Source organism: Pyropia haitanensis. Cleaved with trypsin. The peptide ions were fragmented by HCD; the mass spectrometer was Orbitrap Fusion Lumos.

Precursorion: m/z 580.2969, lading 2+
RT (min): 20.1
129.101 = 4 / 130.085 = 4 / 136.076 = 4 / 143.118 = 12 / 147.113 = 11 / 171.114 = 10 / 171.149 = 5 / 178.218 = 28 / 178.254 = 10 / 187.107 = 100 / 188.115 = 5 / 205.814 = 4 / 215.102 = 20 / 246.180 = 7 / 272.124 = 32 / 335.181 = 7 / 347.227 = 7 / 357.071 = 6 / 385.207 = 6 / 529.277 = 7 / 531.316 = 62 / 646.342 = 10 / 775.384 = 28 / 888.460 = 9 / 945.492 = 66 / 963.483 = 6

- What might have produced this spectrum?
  {"DVGLEDPSTVK": "99%"}

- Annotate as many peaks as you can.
  187.107 a2
945.492 y9
531.316 y5
272.124 b3
775.384 y7
215.102 b2
143.118 GL-CO internal
147.113 y1
171.114 GL internal
646.342 y6
888.460 y8
246.180 y2
347.227 y3
385.207 b4
129.101 y1-H2O
130.085 y1-NH3

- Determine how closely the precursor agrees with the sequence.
  Using the theoretical m/z of 580.2957, one obtains an error of +2.1 ppm.

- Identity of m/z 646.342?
  The peak at m/z 646.342 is y6: the last 6 residues (DPSTVK), charge 1+.

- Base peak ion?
  For m/z 187.107, the assignment is a2: the first 2 residues (DV), charge 1+, minus CO.

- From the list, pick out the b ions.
  b2, b3 and b4.